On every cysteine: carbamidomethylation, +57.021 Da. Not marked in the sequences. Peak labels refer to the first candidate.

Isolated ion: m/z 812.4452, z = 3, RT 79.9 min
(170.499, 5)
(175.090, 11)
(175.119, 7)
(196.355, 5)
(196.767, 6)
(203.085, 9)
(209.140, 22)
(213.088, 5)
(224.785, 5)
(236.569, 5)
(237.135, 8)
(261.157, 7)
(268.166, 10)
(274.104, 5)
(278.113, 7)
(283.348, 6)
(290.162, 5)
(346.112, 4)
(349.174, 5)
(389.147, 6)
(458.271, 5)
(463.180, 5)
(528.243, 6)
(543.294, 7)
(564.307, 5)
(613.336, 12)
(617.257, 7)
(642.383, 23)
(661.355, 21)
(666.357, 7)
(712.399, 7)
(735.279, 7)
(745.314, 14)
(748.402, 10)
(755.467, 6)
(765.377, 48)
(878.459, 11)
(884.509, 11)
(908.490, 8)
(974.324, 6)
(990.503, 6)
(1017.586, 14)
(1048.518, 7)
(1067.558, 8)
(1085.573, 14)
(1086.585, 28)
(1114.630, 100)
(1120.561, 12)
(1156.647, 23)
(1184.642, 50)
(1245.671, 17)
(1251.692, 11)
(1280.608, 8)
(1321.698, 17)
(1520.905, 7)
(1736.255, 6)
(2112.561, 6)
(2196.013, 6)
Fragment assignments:
mz,ion
175.119,y1+ +R
748.402,y6+
1017.586,y9+ +GIV
1114.630,y10+ +P
1251.692,y11+ +H
613.336,b6+
712.399,b7+ +V
884.509,b9+ +TA
1085.573,b11+ +NS
543.294,b11++
1184.642,b12+ +V
1321.698,b13+ +H
661.355,b13++
1067.558,b11-H2O+
1156.647,a12+
209.140,internal VH-CO
237.135,internal VH
268.166,internal PGI
Match: RLQGTGVTANSVHPGIVMTEVLR
Conf.: 0.90
Alternative assignments: none found
Mods: none
Chemical formula: C104H179N33O32S
Precursor mass error: +0.9 ppm
Share of listed intensity explained: 49%
Bonds covered: 9 of 22
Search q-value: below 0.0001
Neutral mass: 2434.314 Da
Residues whose order the peaks leave open: R1-G6, T8-A9, N10-S11, G15-V17, M18-L22

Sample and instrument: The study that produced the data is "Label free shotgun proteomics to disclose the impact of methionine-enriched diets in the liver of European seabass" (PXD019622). The biological source of the sample is Dicentrarchus labrax. Sample conditions: material: liver; time: 85 days of feeding. Protein digestion was performed with trypsin. Instrument for these spectra: Q Exactive.